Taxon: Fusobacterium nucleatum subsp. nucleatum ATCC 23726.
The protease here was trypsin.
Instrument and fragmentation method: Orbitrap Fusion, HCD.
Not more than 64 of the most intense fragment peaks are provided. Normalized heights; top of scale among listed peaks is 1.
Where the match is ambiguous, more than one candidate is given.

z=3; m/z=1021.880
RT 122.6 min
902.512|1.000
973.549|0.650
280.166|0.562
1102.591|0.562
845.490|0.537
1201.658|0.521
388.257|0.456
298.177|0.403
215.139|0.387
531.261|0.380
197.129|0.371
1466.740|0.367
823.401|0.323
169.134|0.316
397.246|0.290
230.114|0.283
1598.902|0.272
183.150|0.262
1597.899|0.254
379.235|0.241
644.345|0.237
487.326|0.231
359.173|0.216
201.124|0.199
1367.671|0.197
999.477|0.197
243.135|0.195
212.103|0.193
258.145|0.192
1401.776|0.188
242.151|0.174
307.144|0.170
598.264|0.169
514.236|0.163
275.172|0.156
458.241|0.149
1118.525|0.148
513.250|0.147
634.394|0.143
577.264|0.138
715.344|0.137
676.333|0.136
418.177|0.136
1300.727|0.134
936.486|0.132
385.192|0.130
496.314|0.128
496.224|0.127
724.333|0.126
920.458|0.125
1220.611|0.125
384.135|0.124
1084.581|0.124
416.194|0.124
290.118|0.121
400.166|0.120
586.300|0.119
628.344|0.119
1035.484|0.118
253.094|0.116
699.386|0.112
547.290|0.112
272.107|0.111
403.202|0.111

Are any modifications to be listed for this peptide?
Nope.

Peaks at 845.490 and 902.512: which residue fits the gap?
The separation is 57.022, consistent with glycine (G) at residue mass 57.021.

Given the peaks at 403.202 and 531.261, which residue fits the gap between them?
A gap of 128.059 fits glutamine (Q), residue mass 128.059.

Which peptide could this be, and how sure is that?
{"IGMTQIFEDGKFVPVTVVEAGPNFVLQK": "99%"}

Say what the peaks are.
- 275.172: y2
- 388.257: y3
- 487.326: y4
- 634.394: y5
- 845.490: y7
- 902.512: y8
- 973.549: y9
- 1102.591: y10
- 1201.658: y11
- 1300.727: y12
- 1401.776: y13
- 1597.899: y15
- 403.202: b4
- 531.261: b5
- 644.345: b6
- 920.458: b8
- 1035.484: b9
- 1220.611: b11
- 1367.671: b12
- 1466.740: b13
- 258.145: y2-NH3
- 1084.581: y10-H2O
- 385.192: b4-H2O
- 513.250: b5-H2O
- 514.236: b5-NH3
- 169.134: VP-CO internal
- 197.129: VP internal
- 201.124: VT internal
- 212.103: PN internal
- 230.114: TQ internal
- 242.151: QI internal
- 272.107: GMT-H2O internal
- 280.166: PVT-H2O internal
- 290.118: GMT internal
- 298.177: PVT internal
- 359.173: PNF internal
- 397.246: VPVT internal
- 416.194: GPNF internal
- 418.177: GMTQ internal
- 458.241: PNFV internal
- 496.314: PVTVV internal
- 699.386: PNFVLQ internal
- 1598.902: y15 13C

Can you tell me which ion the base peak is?
Ion y8 is the peak at m/z 902.512: the last 8 residues (GPNFVLQK), charge 1+.

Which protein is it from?
Large ribosomal subunit protein uL3 (rplC, Q8RIF5), residues 9 to 36.

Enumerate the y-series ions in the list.
y2, y3, y4, y5, y7, y8, y9, y10, y11, y12, y13 and y15.

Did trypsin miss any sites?
The enzyme failed to cut after K11, giving a count of 1.